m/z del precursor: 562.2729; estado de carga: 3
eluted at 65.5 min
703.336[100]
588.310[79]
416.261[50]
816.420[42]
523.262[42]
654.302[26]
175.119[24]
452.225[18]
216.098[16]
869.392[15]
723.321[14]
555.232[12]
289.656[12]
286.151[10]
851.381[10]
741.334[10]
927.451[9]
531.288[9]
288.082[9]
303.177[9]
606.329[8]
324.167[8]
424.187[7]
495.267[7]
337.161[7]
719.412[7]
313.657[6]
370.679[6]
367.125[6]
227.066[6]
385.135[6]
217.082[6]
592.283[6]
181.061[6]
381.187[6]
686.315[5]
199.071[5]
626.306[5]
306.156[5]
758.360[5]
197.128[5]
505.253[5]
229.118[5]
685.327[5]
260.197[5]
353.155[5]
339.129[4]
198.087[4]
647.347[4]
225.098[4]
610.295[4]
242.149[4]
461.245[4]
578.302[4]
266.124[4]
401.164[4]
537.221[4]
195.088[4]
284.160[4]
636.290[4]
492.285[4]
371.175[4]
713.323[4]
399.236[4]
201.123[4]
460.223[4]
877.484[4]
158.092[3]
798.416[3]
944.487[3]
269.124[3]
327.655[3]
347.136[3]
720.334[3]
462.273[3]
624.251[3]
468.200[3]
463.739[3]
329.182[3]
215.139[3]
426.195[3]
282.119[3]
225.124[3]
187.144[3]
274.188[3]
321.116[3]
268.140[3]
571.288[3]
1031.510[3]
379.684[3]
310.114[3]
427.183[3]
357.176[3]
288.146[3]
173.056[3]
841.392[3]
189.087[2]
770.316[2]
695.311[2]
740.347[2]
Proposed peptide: VSHGAAMSQLDGDLQR [high]
Elemental formula: C68H113N23O25S | Calculated mass: 1683.7999 Da | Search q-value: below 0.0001 | Protein: WHEP-TRS domain-containing protein (SPO1866, Q5LSA2) | Protein's organism: Ruegeria pomeroyi | Precursor neutral mass: 1683.797 Da | Residues whose order the peaks leave open: V1-H3
Ions assigned: 158.09 y1-17 | 173.06 internal-DG | 175.12 y1 | 195.09 internal-HG | 198.09 internal-SQ-18 | 201.12 internal-LD-28 | 216.10 internal-SQ | 225.10 internal-SH | 229.12 internal-LD | 242.15 internal-QL | 266.12 internal-HGA | 282.12 internal-SHG | 286.15 y2-17 | 288.08 internal-DGD | 303.18 y2 | 306.16 b3-18 | 324.17 b3 | 327.66 b7(2+) | 329.18 internal-SQL | 337.16 internal-HGAA | 347.14 internal-MSQ | 353.16 internal-SHGA | 357.18 internal-QLD | 371.18 b8(2+) | 381.19 b4 | 399.24 y3-17 | 401.16 internal-LDGD | 416.26 y3 | 426.20 b9-18(2+) | 452.23 b5 | 460.22 internal-MSQL | 463.74 y8-18(2+) | 495.27 a6 | 505.25 b6-18 | 523.26 b6 | 531.29 y4 | 571.29 y5-17 | 588.31 y5 | 626.31 a7 | 636.29 b7-18 | 654.30 b7 | 685.33 y6-18 | 686.32 y6-17 | 703.34 y6 | 723.32 b8-18 | 741.33 b8 | 798.42 y7-18 | 816.42 y7 | 841.39 a9 | 851.38 b9-18 | 869.39 b9 | 927.45 y8-17 | 944.49 y8 | 1031.51 y9

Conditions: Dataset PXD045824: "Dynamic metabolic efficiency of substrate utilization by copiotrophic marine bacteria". Species in the dataset: Alteromonas macleodii and Ruegeria pomeroyi DSS-3. Experimental condition: strain: DSS-3; material: cells; medium: acetate. Digest: trypsin. The spectra were recorded on Orbitrap Fusion.